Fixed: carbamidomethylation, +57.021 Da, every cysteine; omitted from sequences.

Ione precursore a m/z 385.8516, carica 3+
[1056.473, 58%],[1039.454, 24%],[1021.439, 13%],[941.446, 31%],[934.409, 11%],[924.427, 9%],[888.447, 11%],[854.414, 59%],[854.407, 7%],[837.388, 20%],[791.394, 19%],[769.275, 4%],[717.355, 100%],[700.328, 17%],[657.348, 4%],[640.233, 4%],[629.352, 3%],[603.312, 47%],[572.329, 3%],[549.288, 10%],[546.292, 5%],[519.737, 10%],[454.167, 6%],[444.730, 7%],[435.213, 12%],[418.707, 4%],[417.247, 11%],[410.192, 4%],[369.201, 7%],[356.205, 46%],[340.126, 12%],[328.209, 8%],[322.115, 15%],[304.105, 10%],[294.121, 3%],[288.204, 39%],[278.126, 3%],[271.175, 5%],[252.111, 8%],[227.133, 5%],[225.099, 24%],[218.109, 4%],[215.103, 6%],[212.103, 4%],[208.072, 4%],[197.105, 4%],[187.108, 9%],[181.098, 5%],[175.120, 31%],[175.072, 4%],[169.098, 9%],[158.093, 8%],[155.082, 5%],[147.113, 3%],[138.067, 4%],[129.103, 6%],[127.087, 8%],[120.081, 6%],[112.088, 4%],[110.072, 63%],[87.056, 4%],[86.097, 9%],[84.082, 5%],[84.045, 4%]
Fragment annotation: 175.12 = y1 +R; 288.20 = y2 +L; 417.25 = y3 +E; 546.29 = y4 +E; 603.31 = y5 +G; 717.36 = y6 +N; 854.41 = y7 +H; 941.45 = y8 +S; 1056.47 = y9 +D; 215.10 = b2 +VD; 158.09 = y1-NH3; 271.18 = y2-NH3; 700.33 = y6-NH3; 837.39 = y7-NH3; 418.71 = y7-H2O^2+; 924.43 = y8-NH3; 1039.45 = y9-NH3; 519.74 = y9-H2O^2+; 187.11 = a2; 197.11 = SH-CO internal; 225.10 = SH internal; 252.11 = HN internal; 322.12 = DSH-H2O internal; 340.13 = DSH internal; 454.17 = DSHN internal; 84.05 = E-H2O immonium; 86.10 = L/I immonium; 87.06 = N immonium; 110.07 = H immonium; 112.09 = R-NH3 immonium
Leading candidate: VDSHNGEELR, probability 99%
Modified residues: none; Calculated monoisotopic mass: 1154.5316 Da; Precursor mass error: +1.2 ppm; Cleavages seen: 9 of 9; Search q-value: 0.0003; Observed mass: 1154.533 Da; Residues whose order the peaks leave open: none

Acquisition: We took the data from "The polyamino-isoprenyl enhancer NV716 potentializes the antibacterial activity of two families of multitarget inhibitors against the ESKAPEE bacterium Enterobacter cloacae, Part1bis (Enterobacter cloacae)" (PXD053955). Source organism: Enterobacter cloacae. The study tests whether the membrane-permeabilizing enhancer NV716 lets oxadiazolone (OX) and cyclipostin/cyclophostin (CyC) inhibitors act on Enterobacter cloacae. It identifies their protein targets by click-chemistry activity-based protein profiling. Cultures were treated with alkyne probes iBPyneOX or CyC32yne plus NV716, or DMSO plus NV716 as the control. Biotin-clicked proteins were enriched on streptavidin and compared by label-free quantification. Recorded for this sample: strain: ATCC 23355; material: cell lysate; extract: streptavidin enrichment of click-labelled proteins. Proteins were cut into peptides with trypsin. The measurements were made on Q Exactive Plus. Charge deconvolution was applied to those fragments whose charge was readable.